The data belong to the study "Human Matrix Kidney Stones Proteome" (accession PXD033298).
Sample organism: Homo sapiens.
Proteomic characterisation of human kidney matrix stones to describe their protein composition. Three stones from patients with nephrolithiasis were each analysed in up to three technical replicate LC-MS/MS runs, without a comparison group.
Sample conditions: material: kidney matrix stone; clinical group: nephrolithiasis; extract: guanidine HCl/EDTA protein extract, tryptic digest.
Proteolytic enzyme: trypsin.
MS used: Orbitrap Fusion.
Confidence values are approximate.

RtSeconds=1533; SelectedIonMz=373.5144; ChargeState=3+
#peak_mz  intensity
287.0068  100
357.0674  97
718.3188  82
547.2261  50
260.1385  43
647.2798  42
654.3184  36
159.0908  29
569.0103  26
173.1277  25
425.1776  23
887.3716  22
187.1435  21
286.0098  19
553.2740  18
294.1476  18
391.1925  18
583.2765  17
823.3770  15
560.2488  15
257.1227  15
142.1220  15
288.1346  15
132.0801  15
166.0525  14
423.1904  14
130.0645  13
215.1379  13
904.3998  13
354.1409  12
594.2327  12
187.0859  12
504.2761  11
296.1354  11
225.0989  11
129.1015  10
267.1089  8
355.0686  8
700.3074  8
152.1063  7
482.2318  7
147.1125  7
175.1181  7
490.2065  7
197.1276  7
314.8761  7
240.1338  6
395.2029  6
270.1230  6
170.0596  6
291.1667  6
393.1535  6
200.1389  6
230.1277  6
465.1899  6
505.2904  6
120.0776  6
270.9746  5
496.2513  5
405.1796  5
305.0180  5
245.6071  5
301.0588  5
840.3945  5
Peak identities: 166.0525 [y1 +M[Oxidation]], 294.1476 [y2 +K], 423.1904 [y3 +E], 560.2488 [y4 +H], 647.2798 [y5 +S], 718.3188 [y6 +A], 904.3998 [y7 +W], 215.1379 [b2 +LT], 405.1796 [y3-H2O], 496.2513 [y4-CH4SO], 654.3184 [y6-CH4SO], 700.3074 [y6-H2O], 840.3945 [y7-CH4SO], 887.3716 [y7-NH3], 197.1276 [b2-H2O], 187.1435 [a2], 296.1354 [ASH internal], 354.1409 [SHE internal], 395.2029 [HEK internal], 425.1776 [ASHE internal], 482.2318 [SHEK internal], 159.0908 [imm W]
Candidate: LTWASHEKM[Oxidation]
Confidence: 0.99
Molecular formula: C49H75N13O15S | Theoretical neutral mass: 1117.5226 Da | Explained intensity: 37% | Observed mass: 1117.521 Da | Termini: one end was not made by the enzyme